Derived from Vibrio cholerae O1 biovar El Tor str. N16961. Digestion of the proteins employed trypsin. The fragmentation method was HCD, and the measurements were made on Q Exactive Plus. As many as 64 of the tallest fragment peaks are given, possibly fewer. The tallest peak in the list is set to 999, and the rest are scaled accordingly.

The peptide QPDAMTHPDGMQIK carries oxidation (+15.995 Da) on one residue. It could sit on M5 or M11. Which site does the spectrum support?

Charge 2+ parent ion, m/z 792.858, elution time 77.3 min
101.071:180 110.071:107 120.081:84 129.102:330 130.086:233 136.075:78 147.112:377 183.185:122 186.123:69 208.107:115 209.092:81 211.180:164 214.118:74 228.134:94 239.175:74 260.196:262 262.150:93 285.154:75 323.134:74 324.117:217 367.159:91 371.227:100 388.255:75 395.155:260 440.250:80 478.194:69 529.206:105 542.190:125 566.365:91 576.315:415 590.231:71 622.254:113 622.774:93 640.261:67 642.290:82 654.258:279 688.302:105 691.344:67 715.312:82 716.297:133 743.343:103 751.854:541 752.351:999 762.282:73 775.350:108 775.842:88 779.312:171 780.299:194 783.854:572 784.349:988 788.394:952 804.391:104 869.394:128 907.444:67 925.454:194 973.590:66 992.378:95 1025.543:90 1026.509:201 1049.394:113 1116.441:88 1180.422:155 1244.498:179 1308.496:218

The site of modification is M5; the peptide is QPDAM(ox)THPDGMQIK. There is a fit between y5 at 576.315, y7 at 788.394 and y9 at 1026.509 and M5, and none between y5 at 576.315, y7 at 788.394 and y9 at 1026.509 and M11.

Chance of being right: 99%
Fragment annotation: 147.11 [y1]; 260.20 [y2]; 388.26 [y3]; 576.32 [y5]; 691.34 [y6]; 788.39 [y7]; 925.45 [y8]; 1026.51 [y9]; 129.10 [y1-H2O]; 130.09 [y1-NH3]; 371.23 [y3-NH3]; 907.44 [y8-H2O]; 208.11 [b2-H2O]; 209.09 [b2-NH3]; 323.13 [b3-H2O]; 324.12 [b3-NH3]; 395.16 [b4-NH3]; 542.19 [b5-NH3]; 779.31 [b7-H2O]; 780.30 [b7-NH3]; 992.38 [b9-NH3]; 1049.39 [b10-NH3]; 590.23 [b11-H2O++]; 1308.50 [b12-NH3]; 654.26 [b12-H2O++]; 101.07 [a1]; 783.85 [parent-H2O++]; 784.35 [parent-NH3++]; 529.21 [int PDGMQ]; 642.29 [int PDGMQI]; 110.07 [imm. H]